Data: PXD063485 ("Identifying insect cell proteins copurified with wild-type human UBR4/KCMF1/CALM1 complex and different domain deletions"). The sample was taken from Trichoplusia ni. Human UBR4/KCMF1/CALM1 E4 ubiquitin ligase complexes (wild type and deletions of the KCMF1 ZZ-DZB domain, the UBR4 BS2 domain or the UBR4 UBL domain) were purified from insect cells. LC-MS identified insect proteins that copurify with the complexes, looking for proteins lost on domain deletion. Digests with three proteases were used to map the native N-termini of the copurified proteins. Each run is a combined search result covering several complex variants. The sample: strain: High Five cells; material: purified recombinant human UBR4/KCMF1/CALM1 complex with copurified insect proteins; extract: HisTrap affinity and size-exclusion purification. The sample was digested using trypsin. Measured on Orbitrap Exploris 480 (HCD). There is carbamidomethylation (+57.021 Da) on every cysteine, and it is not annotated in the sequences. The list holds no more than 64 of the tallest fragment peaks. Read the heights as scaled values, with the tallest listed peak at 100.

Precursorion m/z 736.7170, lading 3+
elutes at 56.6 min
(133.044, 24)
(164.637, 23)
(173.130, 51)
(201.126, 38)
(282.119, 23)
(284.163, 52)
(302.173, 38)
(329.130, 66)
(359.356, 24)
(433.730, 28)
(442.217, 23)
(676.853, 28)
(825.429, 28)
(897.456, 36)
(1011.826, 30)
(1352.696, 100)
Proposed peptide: SLTIPACLPITTDYFPDKR (confidence 0.90)
Chemical formula: C100H158N24O30S | Calculated monoisotopic mass: 2207.1296 Da | Error: -0.2 ppm | Share of listed intensity explained: 79% | Bonds covered: 5 of 18 | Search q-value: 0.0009 | Measured neutral mass: 2207.129 Da
Fragment assignments:
- 825.429: y6
- 1352.696: y11
- 676.853: y11++
- 897.456: y15++
- 201.126: b2
- 302.173: b3
- 284.163: b3-H2O
- 173.130: a2
- 329.130: internal PAC
- 442.217: internal IPAC
- 133.044: Imm-C(cam)